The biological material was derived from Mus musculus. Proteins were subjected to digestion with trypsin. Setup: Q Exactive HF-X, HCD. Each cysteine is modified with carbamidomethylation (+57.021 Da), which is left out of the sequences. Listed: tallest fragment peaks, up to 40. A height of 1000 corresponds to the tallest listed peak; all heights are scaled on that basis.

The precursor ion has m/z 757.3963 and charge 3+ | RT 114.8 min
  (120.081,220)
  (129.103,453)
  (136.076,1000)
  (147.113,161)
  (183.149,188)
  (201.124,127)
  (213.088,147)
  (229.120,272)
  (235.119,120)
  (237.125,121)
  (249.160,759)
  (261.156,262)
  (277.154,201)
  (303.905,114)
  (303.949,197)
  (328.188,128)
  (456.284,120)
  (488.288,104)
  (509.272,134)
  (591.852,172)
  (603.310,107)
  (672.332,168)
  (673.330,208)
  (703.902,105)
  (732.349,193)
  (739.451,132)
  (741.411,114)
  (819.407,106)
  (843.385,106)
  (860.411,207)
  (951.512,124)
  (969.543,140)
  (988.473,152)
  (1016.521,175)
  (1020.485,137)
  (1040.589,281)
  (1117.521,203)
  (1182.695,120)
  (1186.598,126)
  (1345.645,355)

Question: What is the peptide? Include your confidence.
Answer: KTPMGIILDALEQQEDNINK
Posterior probability: 99%

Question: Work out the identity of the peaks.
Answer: y1-H2O (129.103); b10 (1040.589); y2 (261.156); y7 (860.411); y9 (1117.521); y6 (732.349); y1 (147.113); y8 (988.473); b9 (969.543); y5 (603.310); y7-NH3 (843.385); y4 (488.288)

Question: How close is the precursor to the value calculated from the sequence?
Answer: The calculated m/z equals 757.3947; accordingly, the error equals +2.1 ppm.

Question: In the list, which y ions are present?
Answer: y1, y2, y4, y5, y6, y7, y8 and y9.

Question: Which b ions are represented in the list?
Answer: b9 and b10.

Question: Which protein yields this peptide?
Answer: PRA1 family protein 3 (Arl6ip5, Q8R5J9), residues 159 to 178.